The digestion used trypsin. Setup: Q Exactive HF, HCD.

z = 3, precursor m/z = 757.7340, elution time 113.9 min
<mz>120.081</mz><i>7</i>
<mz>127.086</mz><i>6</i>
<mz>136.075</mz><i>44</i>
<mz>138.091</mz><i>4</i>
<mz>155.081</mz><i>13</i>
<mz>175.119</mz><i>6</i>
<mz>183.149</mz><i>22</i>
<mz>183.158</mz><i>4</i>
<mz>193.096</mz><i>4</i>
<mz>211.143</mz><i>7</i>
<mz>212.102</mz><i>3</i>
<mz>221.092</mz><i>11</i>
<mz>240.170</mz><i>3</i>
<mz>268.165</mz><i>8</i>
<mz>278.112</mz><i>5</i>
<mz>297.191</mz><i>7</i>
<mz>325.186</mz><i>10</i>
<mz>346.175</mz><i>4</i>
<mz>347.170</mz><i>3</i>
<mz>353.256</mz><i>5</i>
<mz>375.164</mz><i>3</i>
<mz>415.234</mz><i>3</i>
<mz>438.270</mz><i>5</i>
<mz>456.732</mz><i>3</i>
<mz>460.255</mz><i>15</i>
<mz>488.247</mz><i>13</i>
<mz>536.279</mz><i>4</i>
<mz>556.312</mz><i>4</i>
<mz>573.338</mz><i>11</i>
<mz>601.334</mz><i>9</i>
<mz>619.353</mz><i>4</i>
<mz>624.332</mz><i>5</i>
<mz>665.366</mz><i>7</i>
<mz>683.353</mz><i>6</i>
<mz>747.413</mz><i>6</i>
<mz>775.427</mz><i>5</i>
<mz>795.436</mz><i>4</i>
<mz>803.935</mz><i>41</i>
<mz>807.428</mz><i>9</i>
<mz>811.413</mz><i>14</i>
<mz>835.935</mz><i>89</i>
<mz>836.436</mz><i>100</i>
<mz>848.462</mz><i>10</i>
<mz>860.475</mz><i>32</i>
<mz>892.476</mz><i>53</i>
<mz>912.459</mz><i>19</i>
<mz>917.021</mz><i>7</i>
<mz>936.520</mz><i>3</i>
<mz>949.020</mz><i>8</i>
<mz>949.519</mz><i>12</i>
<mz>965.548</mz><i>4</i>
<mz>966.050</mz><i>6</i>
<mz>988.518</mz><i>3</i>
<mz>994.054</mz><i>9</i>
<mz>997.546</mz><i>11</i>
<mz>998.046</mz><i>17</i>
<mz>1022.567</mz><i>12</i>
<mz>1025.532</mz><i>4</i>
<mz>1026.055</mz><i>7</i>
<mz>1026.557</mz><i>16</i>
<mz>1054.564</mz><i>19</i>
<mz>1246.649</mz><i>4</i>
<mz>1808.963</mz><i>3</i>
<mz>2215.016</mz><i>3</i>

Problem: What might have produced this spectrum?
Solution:
* YGGPIIGGIRDFITGAFM(ox)LTR, almost certain

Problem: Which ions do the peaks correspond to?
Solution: 836.436 [y15^2 13C], 835.935 [y15^2], 892.476 [y16^2], 136.075 [immonium Y], 803.935 [y15-CH4SO^2], 860.475 [y16-CH4SO^2], 183.149 [int(PI-CO)], 1054.564 [y20^2], 912.459 [y8], 998.046 [y18^2 13C], 1026.557 [y19^2 13C], 460.255 [a5], 811.413 [y7], 155.081 [int(GP)], 488.247 [b5], 1022.567 [y20-CH4SO^2], 949.519 [y17^2 13C], 221.092 [b2], 997.546 [y18^2], 573.338 [a6], 325.186 [int(GGPI)], 848.462 [y8-CH4SO], 994.054 [y19-CH4SO^2], 601.334 [b6], 807.428 [y14^2], 949.020 [y17^2], 268.165 [int(GPI)], 917.021 [y17-CH4SO^2], 1026.055 [y19^2], 665.366 [y18^3], 211.143 [int(PI)], 120.081 [immonium F], 966.050 [y18-CH4SO^2 13C], 747.413 [y7-CH4SO], 683.353 [y5], 127.086 [int(GP-CO)], 175.119 [y1], 775.427 [y14-CH4SO^2], 278.112 [b3], 438.270 [int(PIIGG)], 619.353 [y5-CH4SO], 1025.532 [y9], 193.096 [a2], 536.279 [y4], 1246.649 [b12], 965.548 [y18-CH4SO^2], 212.102 [int(GGP)], 456.732 [y8^2], 375.164 [b4], 347.170 [a4]